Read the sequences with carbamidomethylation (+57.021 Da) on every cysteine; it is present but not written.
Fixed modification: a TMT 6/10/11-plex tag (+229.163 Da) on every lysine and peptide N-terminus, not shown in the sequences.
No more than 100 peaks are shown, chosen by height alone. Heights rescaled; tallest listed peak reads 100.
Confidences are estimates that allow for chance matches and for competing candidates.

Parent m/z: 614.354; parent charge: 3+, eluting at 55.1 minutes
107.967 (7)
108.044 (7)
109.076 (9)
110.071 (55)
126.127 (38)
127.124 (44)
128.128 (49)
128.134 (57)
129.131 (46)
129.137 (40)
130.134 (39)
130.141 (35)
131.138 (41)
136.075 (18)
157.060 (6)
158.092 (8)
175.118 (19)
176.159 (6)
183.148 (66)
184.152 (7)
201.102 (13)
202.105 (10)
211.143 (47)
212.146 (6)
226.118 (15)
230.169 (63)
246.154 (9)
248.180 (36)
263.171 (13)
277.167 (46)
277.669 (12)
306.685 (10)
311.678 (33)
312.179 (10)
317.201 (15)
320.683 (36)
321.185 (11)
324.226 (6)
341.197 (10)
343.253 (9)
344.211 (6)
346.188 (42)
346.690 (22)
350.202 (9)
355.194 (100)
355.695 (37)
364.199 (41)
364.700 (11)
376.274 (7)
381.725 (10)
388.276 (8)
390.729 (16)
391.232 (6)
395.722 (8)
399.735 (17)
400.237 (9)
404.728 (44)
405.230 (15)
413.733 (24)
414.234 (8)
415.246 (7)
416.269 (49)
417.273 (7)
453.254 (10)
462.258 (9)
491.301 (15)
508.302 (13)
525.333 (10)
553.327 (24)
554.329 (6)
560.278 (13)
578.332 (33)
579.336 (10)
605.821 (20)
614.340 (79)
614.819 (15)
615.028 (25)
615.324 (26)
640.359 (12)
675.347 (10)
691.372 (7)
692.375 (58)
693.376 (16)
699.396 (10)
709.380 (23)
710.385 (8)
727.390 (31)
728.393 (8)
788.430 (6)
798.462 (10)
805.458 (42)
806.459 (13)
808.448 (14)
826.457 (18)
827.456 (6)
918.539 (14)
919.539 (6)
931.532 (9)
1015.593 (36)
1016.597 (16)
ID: SVHSSVPLLNSKD
Conf.: 99%
Modified residues: only the fixed ones
Theoretical neutral mass: 1840.0460 Da
Explained intensity: 75%
Bonds covered: 11 of 12
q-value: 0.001
Source protein: Acetyl-CoA carboxylase 1 (Acaca, Q5SWU9)
Residues: 1904-1916
Peptide ends: one end was not made by the enzyme
Identified fragments:
* 491.30 = y2
* 246.15 = y2^2
* 578.33 = y3
* 692.38 = y4
* 805.46 = y5
* 918.54 = y6
* 1015.59 = y7
* 508.30 = y7^2
* 317.20 = b1
* 416.27 = b2
* 553.33 = b3
* 277.17 = b3^2
* 640.36 = b4
* 320.68 = b4^2
* 727.39 = b5
* 364.20 = b5^2
* 826.46 = b6
* 413.73 = b6^2
* 462.26 = b7^2
* 675.35 = y4-17
* 788.43 = y5-17
* 311.68 = b4-18^2
* 709.38 = b5-18
* 355.19 = b5-18^2
* 808.45 = b6-18
* 404.73 = b6-18^2
* 453.25 = b7-18^2
* 388.28 = a2
* 525.33 = a3
* 699.40 = a5
* 798.46 = a6
* 183.15 = internal-PL-28
* 211.14 = internal-PL
* 324.23 = internal-PLL
* 110.07 = imm(H)
* 230.17 = cleaved tag
* 126.13 = reporter ion
* 127.12 = reporter ion
* 128.13 = reporter ion
* 128.13 = reporter ion
* 129.13 = reporter ion
* 129.14 = reporter ion
* 130.13 = reporter ion
* 130.14 = reporter ion
* 131.14 = reporter ion
* 184.15 = internal-PL-28 13C
* 212.15 = internal-PL 13C
* 277.67 = b3^2 13C
* 312.18 = b4-18^2 13C
* 321.19 = b4^2 13C
* 355.70 = b5-18^2 13C
* 364.70 = b5^2 13C
* 405.23 = b6-18^2 13C
* 414.23 = b6^2 13C
* 417.27 = b2 13C
* 554.33 = b3 13C
* 579.34 = y3 13C
* 693.38 = y4 13C
* 710.39 = b5-18 13C
* 728.39 = b5 13C
* 806.46 = y5 13C
* 827.46 = b6 13C
* 919.54 = y6 13C
* 1016.60 = y7 13C

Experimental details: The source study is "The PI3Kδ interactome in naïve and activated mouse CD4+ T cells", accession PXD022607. Organism(s): Mus musculus. Conditions of this sample: material: CD4+ T cell blasts; extract: streptavidin affinity purification; mixed: p110δ-AviTag vs control pull-down, unstimulated vs TCR-stimulated. The peptides come from proteins digested with trypsin. MS instrument: Q Exactive Plus | fragmentation: HCD.